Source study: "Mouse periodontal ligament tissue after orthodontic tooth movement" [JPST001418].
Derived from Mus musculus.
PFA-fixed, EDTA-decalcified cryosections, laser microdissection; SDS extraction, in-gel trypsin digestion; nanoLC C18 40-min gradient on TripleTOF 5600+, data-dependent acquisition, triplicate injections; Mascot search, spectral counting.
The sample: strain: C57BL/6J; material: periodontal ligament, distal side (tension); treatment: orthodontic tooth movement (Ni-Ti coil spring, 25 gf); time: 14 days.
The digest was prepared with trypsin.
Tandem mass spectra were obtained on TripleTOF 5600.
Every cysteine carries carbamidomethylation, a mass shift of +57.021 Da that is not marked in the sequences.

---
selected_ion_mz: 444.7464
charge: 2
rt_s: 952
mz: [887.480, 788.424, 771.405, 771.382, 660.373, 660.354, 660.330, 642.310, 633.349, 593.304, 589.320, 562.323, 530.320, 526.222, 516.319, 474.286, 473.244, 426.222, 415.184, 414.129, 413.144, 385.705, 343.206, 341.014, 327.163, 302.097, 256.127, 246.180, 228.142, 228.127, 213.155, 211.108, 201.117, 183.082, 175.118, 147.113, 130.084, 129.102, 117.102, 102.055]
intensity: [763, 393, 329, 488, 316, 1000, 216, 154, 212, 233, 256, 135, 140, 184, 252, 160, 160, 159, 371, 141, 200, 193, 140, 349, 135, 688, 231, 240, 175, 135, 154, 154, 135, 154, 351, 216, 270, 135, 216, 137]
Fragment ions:
y1 147.113
y2 246.180
y4 474.286
y5 589.320
y6 660.354
y7 788.424
b6 642.310
y1-H2O 129.102
y1-NH3 130.084
y7-NH3 771.382
y7-H2O 2+ 385.705
b2-NH3 211.108
prec 887.480
internal ADD 302.097
internal ADDL 415.184
Top hit: VQADDLVK selected as M+1
Reliability: probable
Could also be: none
PTMs: none
Elemental formula: C38H66N10O14
Monoisotopic mass: 886.4760 Da
Intensity explained: 52%
Bond coverage: 6 of 7
Residues whose order the peaks leave open: D5-L6